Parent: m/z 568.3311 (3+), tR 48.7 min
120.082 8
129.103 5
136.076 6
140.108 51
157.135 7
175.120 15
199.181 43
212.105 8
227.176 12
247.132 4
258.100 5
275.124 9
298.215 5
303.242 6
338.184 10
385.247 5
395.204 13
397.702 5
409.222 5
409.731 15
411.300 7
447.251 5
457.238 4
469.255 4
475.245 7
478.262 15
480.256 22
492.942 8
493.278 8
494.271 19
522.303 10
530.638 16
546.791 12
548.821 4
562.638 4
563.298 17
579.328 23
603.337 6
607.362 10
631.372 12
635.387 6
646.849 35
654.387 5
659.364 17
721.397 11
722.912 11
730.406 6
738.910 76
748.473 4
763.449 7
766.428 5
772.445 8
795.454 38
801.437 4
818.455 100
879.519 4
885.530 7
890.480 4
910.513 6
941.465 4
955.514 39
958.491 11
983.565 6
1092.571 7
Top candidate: ILK(prop)SLHHPNIVGYR, 0.90
Modifications: propionylation on K3
Molecular formula: C79H127N23O19
Calculated mass: 1701.9679 Da
Error: +2.1 ppm
Organism: Homo sapiens
Measured neutral mass: 1701.971 Da
Ion assignments:
818.455  y7
738.910  y12^2
199.181  a2
955.514  y8
795.454  y13^2
646.849  y11^2
494.271  y4
530.638  y13^3
175.120  y1
478.262  y8^2
409.731  y7^2
395.204  y3
546.791  y9^2
227.176  b2
721.397  y6
607.362  y5
338.184  y2
522.303  internal-K(prop)SLH
275.124  internal-HH
493.278  y12^3 M+1
492.942  y12^3
212.105  internal-PN
475.245  internal-SLHH
1092.571  y9
411.300  b3
885.530  b7
136.076  Y immonium
730.406  y12-17^2
603.337  y10^2
298.215  internal-LK(prop)
385.247  internal-LK(prop)S
748.473  b6
548.821  b9^2
247.132  internal-HH-28
801.437  y7-17

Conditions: In terms of species, the sample is from Homo sapiens. The sample: strain: U2OS; material: cells (histone gel bands from total extract). The protease used was trypsin. The spectra come from Q Exactive HF, and fragmentation was by HCD.